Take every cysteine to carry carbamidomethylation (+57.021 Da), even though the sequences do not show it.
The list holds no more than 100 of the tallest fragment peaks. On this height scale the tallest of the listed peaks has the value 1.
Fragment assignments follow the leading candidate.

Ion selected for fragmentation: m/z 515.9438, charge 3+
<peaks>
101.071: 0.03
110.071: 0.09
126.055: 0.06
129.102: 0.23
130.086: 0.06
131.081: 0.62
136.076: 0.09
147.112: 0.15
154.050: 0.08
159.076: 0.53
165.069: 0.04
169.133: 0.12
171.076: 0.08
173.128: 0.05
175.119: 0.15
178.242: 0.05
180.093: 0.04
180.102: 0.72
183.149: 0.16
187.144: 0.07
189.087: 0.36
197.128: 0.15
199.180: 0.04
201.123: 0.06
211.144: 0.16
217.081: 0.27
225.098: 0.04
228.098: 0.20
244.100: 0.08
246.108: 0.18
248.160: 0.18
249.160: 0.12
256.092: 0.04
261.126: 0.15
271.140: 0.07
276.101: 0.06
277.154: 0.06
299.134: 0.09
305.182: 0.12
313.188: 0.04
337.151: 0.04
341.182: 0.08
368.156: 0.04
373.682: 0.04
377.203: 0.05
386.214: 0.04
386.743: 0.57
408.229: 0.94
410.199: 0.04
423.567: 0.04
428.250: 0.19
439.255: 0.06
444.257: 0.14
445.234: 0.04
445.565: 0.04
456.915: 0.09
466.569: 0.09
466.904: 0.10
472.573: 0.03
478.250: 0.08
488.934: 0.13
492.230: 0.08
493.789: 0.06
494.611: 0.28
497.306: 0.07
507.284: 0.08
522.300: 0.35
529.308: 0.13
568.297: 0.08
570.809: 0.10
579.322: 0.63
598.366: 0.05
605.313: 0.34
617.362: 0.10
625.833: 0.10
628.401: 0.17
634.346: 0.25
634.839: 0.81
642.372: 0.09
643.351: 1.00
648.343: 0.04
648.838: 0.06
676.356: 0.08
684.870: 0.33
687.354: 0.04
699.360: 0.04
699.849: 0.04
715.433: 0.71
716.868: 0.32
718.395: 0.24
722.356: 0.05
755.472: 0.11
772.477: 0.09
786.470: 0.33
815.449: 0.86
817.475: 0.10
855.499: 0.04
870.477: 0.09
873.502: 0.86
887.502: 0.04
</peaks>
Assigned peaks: 101.071 [Q immonium], 175.119 [y1], 197.128 [b2-CH4SO], 261.126 [b2], 271.140 [int NGV], 386.743 [y6²⁺], 444.257 [y7²⁺], 478.250 [y12³⁺], 493.789 [y8²⁺], 494.611 [p-CH4SO³⁺], 522.300 [y9²⁺], 570.809 [y10-NH3²⁺], 579.322 [y10²⁺], 634.346 [y11-H2O²⁺], 634.839 [y11-NH3²⁺], 642.372 [y5-NH3], 643.351 [y11²⁺], 684.870 [y12-CH4SO²⁺], 716.868 [y12²⁺], 772.477 [y6], 870.477 [y7-NH3], 887.502 [y7]
Sequences that fit: {"LM[Oxidation]QNGVDISQIRR": "confident, 99%"}
Modified residues: oxidation on M2
Error: +0.2 ppm
Intensity explained: 32%
Backbone bonds with an ion: 8 of 12
Stretches of unproven order: I8-R12
Another precursor seems to contribute: SASASLPLGTK (2+), giving 147.112 [y1], 159.076 [b2], 246.108 [b3], 248.160 [y2], 305.182 [y3], 628.401 [y6], 715.433 [y7], 786.470 [y8], 873.502 [y9]

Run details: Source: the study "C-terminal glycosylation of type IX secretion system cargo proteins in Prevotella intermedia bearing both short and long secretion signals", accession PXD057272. Material from Prevotella intermedia ATCC 25611 = DSM 20706 was analysed. Sample details: strain: ATCC 25611; medium: brain-heart infusion and tryptic soy broth with hemin, vitamin K and cysteine; time: 24 h growth. Proteolysis: trypsin. Instrument used: Orbitrap Fusion Lumos.